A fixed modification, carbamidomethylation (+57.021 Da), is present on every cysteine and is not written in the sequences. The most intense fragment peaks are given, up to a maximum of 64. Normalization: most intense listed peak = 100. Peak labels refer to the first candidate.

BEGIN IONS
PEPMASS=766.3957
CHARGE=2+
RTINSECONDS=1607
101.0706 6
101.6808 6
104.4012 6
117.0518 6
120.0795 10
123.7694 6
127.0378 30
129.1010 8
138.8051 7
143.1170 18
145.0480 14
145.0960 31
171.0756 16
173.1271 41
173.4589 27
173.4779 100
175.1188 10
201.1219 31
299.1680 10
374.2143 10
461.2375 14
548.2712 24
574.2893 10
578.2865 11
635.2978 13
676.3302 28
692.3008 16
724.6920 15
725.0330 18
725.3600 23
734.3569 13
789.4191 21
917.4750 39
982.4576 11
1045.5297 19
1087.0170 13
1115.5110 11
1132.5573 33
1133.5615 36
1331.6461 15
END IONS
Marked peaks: [(175.1188, "y1 +R"), (374.2143, "y3 +AQ"), (461.2375, "y4 +S"), (548.2712, "y5 +S"), (676.3302, "y6 +Q"), (789.4191, "y7 +I"), (917.4750, "y8 +Q"), (1045.5297, "y9 +Q"), (1132.5573, "y10 +S"), (1331.6461, "y12 +AQ"), (201.1219, "b2 +TV"), (725.3600, "b7-H2O"), (173.1271, "a2"), (299.1680, "VAQ internal"), (101.0706, "imm. Q"), (1133.5615, "y10 isotope")]
Shortlist:
1. TVAQSQQIQSSAQR	99%
Calculated monoisotopic mass: 1530.7750 Da
Matched intensity: 47%
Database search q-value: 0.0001
Order taken from the database: T1-V2, A3-Q4, A12-Q13

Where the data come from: Origin (species): Labeo rohita. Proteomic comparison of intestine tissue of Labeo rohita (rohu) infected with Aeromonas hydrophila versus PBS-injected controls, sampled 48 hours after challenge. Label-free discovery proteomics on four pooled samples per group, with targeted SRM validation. Experimental condition: material: intestine tissue; treatment: vehicle (PBS injection); time: 48 hours post infection. Enzyme used for proteolysis: trypsin. The peptide ions were fragmented by HCD; the mass spectrometer was Orbitrap Fusion.